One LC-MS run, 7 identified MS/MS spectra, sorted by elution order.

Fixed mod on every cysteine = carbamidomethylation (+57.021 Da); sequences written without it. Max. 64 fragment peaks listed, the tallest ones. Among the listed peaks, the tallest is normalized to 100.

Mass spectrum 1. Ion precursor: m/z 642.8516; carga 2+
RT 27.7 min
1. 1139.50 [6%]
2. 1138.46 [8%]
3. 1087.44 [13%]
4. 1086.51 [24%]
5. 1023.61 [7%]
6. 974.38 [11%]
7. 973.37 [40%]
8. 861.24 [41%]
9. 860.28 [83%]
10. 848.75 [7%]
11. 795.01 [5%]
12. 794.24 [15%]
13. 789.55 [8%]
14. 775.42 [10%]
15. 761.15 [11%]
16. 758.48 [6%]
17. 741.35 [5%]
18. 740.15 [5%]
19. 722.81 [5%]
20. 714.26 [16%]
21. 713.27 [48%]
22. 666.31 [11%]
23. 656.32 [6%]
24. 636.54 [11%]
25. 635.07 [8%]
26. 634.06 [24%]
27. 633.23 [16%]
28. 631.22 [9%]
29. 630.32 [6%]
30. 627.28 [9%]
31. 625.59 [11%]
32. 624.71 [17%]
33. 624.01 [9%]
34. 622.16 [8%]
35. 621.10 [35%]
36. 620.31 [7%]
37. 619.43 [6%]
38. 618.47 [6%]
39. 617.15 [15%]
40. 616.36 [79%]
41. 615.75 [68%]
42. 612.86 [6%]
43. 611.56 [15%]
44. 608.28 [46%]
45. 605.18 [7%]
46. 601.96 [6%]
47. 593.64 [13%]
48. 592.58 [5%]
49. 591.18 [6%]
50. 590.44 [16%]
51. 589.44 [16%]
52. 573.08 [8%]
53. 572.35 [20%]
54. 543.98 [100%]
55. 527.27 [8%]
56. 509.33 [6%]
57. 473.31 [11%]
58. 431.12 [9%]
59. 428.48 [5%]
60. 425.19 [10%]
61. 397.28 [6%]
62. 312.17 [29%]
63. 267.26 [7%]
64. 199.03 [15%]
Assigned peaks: 527.27: y4, 656.32: y5 +E, 713.27: y6 +G, 860.28: y7 +F, 431.12: y7^2+, 973.37: y8 +L, 1086.51: y9 +L, 543.98: y9^2+, 199.03: b2 +VV, 312.17: b3 +L, 425.19: b4 +L, 572.35: b5 +F, 758.48: b7 +GE, 1023.61: b9 +QH, 1138.46: b10 +D, 509.33: y4-18, 397.28: a4, 634.06: precursor-18^2+, 714.26: y6 13C, 861.24: y7 13C, 974.38: y8 13C, 1087.44: y9 13C, 1139.50: b10 13C
Shortlist:
1. VVLLFGEQHDK - very high

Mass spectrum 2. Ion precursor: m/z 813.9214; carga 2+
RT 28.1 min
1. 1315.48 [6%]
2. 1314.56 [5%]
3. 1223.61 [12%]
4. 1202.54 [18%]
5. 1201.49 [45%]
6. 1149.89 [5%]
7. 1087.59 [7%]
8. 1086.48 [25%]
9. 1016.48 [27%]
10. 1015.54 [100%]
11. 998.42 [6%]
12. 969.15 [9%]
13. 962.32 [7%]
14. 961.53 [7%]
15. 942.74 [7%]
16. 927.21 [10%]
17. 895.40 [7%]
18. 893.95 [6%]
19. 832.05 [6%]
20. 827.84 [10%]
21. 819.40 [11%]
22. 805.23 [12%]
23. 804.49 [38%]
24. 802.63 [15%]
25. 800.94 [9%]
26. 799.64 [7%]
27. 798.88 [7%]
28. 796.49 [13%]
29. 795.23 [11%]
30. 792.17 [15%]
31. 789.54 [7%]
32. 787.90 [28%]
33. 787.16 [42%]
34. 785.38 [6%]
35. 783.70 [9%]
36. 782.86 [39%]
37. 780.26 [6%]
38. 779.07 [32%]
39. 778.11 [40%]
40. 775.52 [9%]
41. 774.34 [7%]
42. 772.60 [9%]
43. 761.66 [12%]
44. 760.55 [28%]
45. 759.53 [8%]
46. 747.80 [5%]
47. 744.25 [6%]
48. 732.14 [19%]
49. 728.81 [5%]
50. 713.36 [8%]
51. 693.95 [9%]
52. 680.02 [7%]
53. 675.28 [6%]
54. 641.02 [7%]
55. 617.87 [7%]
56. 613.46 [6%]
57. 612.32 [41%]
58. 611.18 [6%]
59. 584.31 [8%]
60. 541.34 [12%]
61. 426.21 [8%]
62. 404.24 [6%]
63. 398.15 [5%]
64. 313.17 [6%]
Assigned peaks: 404.24: y4, 675.28: y7 +GDV, 819.40: y9 +SG, 1015.54: y11 +PV, 1086.48: y12 +A, 1201.49: y13 +D, 1314.56: y14 +L, 728.81: y16^2+ +AA, 785.38: y17^2+ +I, 313.17: b4, 426.21: b5 +L, 541.34: b6 +D, 612.32: b7 +A, 895.40: b10 +PVS, 1223.61: b14, 998.42: y11-17, 584.31: a7, 804.49: precursor-18^2+, 613.46: b7 13C, 1016.48: y11 13C, 1087.59: y12 13C, 1202.54: y13 13C
Shortlist:
1. GIAALDAPVSGGDVGAEK - very high

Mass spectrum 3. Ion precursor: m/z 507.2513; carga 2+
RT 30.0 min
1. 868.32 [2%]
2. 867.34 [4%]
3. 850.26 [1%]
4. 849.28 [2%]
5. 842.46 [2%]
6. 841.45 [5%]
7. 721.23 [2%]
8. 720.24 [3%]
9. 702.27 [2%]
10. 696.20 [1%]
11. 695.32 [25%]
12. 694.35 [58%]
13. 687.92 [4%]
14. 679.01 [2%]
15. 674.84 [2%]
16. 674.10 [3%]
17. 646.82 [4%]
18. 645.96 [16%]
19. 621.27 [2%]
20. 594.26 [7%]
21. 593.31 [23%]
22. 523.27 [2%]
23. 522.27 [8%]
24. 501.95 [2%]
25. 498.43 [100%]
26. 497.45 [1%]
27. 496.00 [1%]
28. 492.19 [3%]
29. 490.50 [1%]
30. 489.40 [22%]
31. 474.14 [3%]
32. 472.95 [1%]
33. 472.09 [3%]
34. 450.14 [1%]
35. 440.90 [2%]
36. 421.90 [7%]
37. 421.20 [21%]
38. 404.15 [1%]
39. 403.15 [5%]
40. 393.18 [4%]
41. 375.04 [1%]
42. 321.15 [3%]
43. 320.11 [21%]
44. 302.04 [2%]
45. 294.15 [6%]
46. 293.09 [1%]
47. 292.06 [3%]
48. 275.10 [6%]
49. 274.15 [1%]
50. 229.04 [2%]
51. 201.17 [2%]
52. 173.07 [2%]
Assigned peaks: 294.15: y2 +FK, 393.18: y3 +V, 522.27: y4 +E, 593.31: y5 +A, 694.35: y6 +T, 841.45: y7 +F, 320.11: b3 +DGF, 492.19: b5 +TA, 621.27: b6 +E, 720.24: b7 +V, 867.34: b8 +F, 403.15: b4-18, 474.14: b5-18, 702.27: b7-18, 849.28: b8-18, 292.06: a3, 421.20: b4 or y7^2+, 498.43: precursor-18^2+, 404.15: b4-18 13C, 523.27: y4 13C, 594.26: y5 13C, 695.32: y6 13C, 721.23: b7 13C, 842.46: y7 13C, 850.26: b8-18 13C, 868.32: b8 13C
Shortlist:
1. DGFTAEVFK - very high
Source protein: Cyclase family protein (B2M23_14780, A0AAC9QVV9)
Protein positions: 39-47

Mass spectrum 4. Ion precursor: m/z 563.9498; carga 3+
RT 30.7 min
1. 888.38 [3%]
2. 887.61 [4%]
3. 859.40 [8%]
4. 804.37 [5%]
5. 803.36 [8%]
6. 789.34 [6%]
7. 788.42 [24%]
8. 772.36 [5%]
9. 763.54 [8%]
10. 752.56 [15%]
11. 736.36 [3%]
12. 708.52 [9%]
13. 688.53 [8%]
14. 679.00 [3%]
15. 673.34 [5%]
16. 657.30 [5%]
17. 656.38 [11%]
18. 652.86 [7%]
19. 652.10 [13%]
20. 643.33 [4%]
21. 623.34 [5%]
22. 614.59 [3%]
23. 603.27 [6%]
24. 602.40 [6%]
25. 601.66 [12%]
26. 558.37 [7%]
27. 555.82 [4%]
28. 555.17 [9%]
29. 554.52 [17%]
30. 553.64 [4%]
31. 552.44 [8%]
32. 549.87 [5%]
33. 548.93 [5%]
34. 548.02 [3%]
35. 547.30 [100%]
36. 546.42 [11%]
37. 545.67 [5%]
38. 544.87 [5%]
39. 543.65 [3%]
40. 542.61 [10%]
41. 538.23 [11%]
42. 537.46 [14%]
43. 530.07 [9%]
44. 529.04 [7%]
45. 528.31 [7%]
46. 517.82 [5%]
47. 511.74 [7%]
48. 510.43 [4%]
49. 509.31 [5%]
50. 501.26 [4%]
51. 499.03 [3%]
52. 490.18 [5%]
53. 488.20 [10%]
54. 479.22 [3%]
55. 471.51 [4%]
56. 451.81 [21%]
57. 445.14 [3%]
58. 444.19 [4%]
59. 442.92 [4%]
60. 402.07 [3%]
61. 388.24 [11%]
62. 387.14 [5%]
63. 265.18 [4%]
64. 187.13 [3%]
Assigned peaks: 388.24: y3 +IQK, 501.26: y4 +I, 558.37: y5 +G, 673.34: y6 +D, 788.42: y7 +D, 887.61: y8 +V, 517.82: y9^2+ +F, 601.66: y11^2+ +PA, 752.56: y14^2+ +EAT, 187.13: b2 +DA, 387.14: b4 +EA, 488.20: b5 +T, 803.36: b8 +PAF, 451.81: b9^2+ +V, 708.52: b14^2+, 772.36: b15^2+ +Q, 652.10: b13^2+ or y12^2+, 656.38: b7 or y6-17, 789.34: y7 13C, 804.37: b8 13C
Shortlist:
1. DAEATPAFVDDGIIQK - very high

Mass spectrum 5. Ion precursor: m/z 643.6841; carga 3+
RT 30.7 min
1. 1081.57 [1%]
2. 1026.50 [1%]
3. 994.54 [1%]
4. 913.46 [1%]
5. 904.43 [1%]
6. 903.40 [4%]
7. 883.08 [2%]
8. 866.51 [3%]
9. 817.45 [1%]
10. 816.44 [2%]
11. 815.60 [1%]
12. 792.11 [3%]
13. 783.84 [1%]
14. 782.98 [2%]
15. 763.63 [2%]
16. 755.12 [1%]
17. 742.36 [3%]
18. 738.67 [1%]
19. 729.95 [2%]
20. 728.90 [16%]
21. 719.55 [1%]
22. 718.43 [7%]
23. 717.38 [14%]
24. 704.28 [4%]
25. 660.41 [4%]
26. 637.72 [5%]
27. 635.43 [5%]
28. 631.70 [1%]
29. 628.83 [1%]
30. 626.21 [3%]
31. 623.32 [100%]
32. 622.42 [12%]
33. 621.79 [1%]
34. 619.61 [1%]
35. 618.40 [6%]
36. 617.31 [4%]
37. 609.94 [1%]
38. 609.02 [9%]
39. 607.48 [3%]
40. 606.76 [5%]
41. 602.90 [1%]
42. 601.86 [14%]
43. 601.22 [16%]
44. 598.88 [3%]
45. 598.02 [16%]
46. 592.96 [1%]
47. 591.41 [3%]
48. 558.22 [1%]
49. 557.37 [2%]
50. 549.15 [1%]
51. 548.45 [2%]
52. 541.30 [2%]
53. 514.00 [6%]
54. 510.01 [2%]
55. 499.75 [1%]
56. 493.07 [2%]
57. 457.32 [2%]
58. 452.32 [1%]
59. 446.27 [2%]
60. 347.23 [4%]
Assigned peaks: 347.23: y3 +TVK, 446.27: y4 +V, 660.41: y6 +DV, 717.38: y7 +G, 816.44: y8 +V, 903.40: y9 +S, 514.00: b9^2+, 557.37: b10^2+ +S, 635.43: b12^2+ +VG, 742.36: b14^2+ +DV, 792.11: b15^2+ +V, 598.02: b11-18^2+, 718.43: y7 13C, 817.45: y8 13C, 904.43: y9 13C
Shortlist:
1. YISHPTDVLSVGDVVTVK - very high

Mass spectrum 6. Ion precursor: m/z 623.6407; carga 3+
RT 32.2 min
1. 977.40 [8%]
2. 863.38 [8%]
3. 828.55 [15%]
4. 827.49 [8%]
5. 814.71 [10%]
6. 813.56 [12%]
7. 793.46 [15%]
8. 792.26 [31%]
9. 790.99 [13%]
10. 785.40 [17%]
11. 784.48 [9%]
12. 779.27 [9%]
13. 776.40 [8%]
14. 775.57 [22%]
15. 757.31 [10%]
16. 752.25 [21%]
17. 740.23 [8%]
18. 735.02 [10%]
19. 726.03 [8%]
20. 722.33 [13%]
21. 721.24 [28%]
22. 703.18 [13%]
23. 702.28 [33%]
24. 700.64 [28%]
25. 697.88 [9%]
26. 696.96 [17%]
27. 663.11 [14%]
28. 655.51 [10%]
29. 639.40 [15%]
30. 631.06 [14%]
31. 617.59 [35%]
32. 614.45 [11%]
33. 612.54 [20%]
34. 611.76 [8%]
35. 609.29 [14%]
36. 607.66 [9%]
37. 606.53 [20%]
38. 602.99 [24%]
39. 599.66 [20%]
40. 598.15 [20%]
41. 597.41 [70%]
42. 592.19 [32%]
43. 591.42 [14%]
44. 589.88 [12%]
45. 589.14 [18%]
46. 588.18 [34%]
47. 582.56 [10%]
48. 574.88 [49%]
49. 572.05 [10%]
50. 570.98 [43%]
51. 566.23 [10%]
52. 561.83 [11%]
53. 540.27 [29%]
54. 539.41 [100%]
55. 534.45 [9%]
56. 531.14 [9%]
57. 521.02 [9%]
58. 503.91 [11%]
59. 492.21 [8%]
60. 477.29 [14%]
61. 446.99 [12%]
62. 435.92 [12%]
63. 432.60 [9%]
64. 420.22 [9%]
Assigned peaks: 420.22: y3 +MNR, 477.29: y4 +G, 592.19: y5 +D, 721.24: y6 +E, 792.26: y7 +A, 863.38: y8 +A, 977.40: y9 +N, 828.55: y15^2+, 779.27: b7, 446.99: b8^2+ +I, 503.91: b9^2+ +N, 539.41: b10^2+ +A, 574.88: b11^2+ +A, 639.40: b12^2+ +E, 696.96: b13^2+ +D, 790.99: b15^2+ +GM, 617.59: precursor-18^3+, 722.33: y6 13C
Shortlist:
1. RGASIFFINAAEDGMNR - very high

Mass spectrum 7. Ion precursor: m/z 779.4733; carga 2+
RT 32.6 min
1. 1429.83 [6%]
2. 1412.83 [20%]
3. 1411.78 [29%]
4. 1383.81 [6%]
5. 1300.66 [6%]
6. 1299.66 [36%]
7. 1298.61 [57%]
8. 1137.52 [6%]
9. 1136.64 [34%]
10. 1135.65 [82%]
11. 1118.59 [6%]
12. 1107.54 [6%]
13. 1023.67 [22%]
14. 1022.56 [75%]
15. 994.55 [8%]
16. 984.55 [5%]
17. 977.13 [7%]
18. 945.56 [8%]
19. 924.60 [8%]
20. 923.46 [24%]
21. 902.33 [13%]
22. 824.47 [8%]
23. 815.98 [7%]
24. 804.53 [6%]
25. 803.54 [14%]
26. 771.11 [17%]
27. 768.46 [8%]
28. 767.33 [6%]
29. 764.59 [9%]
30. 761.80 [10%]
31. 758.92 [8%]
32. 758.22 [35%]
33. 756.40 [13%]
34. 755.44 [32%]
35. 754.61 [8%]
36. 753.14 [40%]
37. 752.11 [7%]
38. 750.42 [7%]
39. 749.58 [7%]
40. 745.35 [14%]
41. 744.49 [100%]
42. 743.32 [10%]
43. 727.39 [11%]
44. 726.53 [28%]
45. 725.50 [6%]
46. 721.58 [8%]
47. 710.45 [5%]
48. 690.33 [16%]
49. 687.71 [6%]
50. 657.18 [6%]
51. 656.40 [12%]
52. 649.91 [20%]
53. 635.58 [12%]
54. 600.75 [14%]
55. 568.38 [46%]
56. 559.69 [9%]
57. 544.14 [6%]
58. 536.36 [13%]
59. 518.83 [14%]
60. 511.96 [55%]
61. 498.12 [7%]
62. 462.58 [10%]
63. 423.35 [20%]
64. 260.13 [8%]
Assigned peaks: 260.13: y2 +IK, 536.36: y4 +LY, 803.54: y7 +PAV, 656.40: b6, 755.44: b7 +V, 923.46: b9 +PA, 1022.56: b10 +V, 511.96: b10^2+, 1135.65: b11 +L, 568.38: b11^2+, 1298.61: b12 +Y, 649.91: b12^2+, 1411.78: b13 +I, 824.47: a8, 994.55: a10, 423.35: y3 or b4-17, 756.40: b7 13C, 804.53: y7 13C, 924.60: b9 13C, 1023.67: b10 13C, 1136.64: b11 13C, 1299.66: b12 13C, 1412.83: b13 13C
Shortlist:
1. RLGISEVPAVLYIK - very high

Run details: Derived from Eubacterium limosum. Conditions of this sample: strain: ATCC 8486; genome: CP019962.1; material: cells; treatment: gamma-butyrobetaine as growth substrate; dose: 50 mM; medium: defined anaerobic low salt medium. The peptides come from proteins digested with trypsin. The instrument was Orbitrap Fusion. Fragments were measured at unit resolution, so match them within 0.5 m/z.